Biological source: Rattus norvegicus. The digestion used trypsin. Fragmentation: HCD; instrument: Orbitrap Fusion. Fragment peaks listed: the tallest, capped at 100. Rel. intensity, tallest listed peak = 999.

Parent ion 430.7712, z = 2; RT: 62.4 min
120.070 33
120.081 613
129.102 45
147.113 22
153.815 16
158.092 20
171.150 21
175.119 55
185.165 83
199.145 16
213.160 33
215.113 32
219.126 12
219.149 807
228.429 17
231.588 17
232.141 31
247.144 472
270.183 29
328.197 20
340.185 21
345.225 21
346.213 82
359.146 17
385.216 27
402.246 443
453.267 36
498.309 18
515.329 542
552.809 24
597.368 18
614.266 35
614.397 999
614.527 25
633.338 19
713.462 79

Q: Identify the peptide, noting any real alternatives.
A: FVVLGIGR
Confidence: confident

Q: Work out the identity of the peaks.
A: 120.081 [immonium F], 158.092 [y1-NH3], 171.150 [int. VV-CO], 175.119 [y1], 185.165 [int. VL-CO], 199.145 [int. VV], 213.160 [int. VL], 215.113 [y2-NH3], 219.149 [a2], 232.141 [y2], 247.144 [b2], 270.183 [int. VLG], 345.225 [y3], 346.213 [b3], 385.216 [y4-NH3], 402.246 [y4], 498.309 [b5-H2O], 515.329 [y5], 597.368 [y6-NH3], 614.397 [y6], 713.462 [y7]